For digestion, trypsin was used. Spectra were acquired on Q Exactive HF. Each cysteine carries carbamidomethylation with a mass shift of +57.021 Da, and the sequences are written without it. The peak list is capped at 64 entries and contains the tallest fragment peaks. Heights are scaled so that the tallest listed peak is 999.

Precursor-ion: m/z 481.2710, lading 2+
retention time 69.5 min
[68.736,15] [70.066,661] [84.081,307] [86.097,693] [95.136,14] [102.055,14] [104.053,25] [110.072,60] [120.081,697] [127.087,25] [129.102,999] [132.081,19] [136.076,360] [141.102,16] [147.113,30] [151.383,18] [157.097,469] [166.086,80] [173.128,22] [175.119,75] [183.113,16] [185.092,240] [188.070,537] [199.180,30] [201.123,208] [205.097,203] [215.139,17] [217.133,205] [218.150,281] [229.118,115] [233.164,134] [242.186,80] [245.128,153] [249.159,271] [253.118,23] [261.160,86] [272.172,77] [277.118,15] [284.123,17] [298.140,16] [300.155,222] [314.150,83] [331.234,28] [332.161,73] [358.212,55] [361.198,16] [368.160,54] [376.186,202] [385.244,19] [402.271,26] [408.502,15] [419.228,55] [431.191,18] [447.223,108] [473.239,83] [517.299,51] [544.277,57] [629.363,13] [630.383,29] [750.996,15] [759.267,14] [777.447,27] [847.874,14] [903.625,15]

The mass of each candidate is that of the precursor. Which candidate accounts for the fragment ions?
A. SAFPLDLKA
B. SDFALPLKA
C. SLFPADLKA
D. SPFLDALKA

D
Matched b and y ions stand at 2 for A, 2 for B, 4 for C and 8 for D.

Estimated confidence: almost certain
Fragment assignments:
70.07 → imm(P)
84.08 → imm(K-NH3)
86.10 → imm(L/I)
120.08 → imm(F)
157.10 → a2
185.09 → b2
201.12 → y2-NH3
217.13 → int. PF-CO
218.15 → y2
229.12 → int. LD
233.16 → int. FL-CO
242.19 → int. LK
245.13 → int. PF
261.16 → int. FL
300.16 → int. LDA
314.15 → b3-H2O
331.23 → y3
332.16 → b3
358.21 → int. PFL
376.19 → int. FLD
385.24 → y4-NH3
402.27 → y4
447.22 → int. FLDA
473.24 → int. PFLD
517.30 → y5
544.28 → int. PFLDA
630.38 → y6
777.45 → y7